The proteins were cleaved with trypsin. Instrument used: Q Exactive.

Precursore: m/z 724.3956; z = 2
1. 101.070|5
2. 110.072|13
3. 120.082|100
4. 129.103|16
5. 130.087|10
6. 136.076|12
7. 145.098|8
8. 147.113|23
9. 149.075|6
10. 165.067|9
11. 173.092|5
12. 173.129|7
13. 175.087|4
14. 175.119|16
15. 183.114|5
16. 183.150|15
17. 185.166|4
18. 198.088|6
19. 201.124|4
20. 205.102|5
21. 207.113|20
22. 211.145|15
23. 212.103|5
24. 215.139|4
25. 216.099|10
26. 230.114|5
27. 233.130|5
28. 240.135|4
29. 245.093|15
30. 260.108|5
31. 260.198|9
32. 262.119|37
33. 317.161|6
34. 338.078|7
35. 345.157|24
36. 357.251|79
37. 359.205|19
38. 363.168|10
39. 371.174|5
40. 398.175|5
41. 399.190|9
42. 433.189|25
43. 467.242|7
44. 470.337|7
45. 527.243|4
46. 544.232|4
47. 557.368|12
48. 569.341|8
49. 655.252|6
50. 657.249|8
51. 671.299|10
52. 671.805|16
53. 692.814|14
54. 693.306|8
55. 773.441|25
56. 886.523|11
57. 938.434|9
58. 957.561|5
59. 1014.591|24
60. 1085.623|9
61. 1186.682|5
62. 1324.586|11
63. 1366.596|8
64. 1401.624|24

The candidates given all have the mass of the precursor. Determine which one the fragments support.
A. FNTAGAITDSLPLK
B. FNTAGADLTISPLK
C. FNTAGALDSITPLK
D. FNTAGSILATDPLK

Answer: A

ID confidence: very high, 99%
Fragment ions: imm(F) at 120.082 | y1-H2O at 129.103 | y1-NH3 at 130.087 | internal TA-CO at 145.098 | y1 at 147.113 | internal TA at 173.092 | internal SL-CO at 173.129 | internal SL-H2O at 183.114 | internal LP-CO at 183.150 | internal NT-H2O at 198.088 | internal SL at 201.124 | internal LP at 211.145 | internal TAG-H2O at 212.103 | internal IT at 215.139 | internal NT at 216.099 | internal TAG at 230.114 | b2-NH3 at 245.093 | y2 at 260.198 | b2 at 262.119 | b3-H2O at 345.157 | y3 at 357.251 | b3 at 363.168 | y4 at 470.337 | y5 at 557.368 | y7 at 773.441 | y8 at 886.523 | y9 at 957.561 | y10 at 1014.591 | y11 at 1085.623 | y12 at 1186.682